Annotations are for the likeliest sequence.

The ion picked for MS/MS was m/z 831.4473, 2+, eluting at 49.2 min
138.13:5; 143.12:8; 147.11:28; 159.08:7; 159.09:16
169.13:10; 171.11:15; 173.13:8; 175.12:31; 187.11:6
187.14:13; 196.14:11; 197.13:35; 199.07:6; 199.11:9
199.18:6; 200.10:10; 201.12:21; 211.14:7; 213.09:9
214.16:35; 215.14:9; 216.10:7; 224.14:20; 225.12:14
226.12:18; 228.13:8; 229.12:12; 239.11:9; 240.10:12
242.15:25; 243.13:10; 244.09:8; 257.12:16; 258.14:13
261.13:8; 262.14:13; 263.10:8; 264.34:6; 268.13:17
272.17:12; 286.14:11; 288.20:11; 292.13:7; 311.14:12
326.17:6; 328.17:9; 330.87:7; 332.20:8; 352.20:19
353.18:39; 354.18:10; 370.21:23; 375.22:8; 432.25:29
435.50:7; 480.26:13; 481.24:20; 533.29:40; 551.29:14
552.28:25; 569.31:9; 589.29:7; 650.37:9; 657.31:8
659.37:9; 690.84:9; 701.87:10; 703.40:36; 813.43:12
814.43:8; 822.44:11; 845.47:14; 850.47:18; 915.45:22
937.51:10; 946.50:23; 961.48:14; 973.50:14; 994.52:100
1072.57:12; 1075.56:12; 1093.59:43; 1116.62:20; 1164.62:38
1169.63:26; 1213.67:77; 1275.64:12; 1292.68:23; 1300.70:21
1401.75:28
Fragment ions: y1 +K = 147.11; y2 +D = 262.14; y3 +L = 375.22; y4 +G = 432.25; y5 +T = 533.29; y7 +GL = 703.40; y8 +F = 850.47; y9 +S = 937.51; y10 +G = 994.52; y11 +V = 1093.59; y12 +A = 1164.62; y13 +Q = 1292.68; b2 +QL = 242.15; b3 +Q = 370.21; b5 +QA = 569.31; y13-NH3 = 1275.64; y14-H2O++ = 701.87; b2-H2O = 224.14; b2-NH3 = 225.12; b3-H2O = 352.20; b3-NH3 = 353.18; b4-H2O = 480.26; b4-NH3 = 481.24; b5-H2O = 551.29; b5-NH3 = 552.28; b6-H2O = 650.37; a2 = 214.16; precursor-H2O++ = 822.44; internal-AV-CO = 143.12; internal-TG = 159.08; internal-AV = 171.11; internal-LT-CO = 187.14; internal-LT-H2O = 197.13; internal-QA = 200.10; internal-LD-CO = 201.12; internal-LT = 215.14; internal-AVG = 228.13; internal-LD = 229.12; internal-QQ = 257.12; internal-GLD = 286.14; internal-GSF = 292.13
Candidates: {"QLQQAVGSFGLTGLDK": "high"}
Formula: C73H120N20O24; Calculated monoisotopic mass: 1660.8784 Da; Mass error: +1.0 ppm; Explained intensity: 56%; Bond coverage: 13 of 15; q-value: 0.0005; Neutral mass: 1660.880 Da; Order not shown by the fragments: Q1-L2, G10-L11

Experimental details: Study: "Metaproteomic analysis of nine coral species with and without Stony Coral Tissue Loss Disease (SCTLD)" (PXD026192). Sample conditions: organism: Pseudodiploria clivosa; material: coral nubbin (tissue with skeleton). Enzymatic digestion was performed using trypsin. The instrument in this experiment was Orbitrap Fusion Lumos.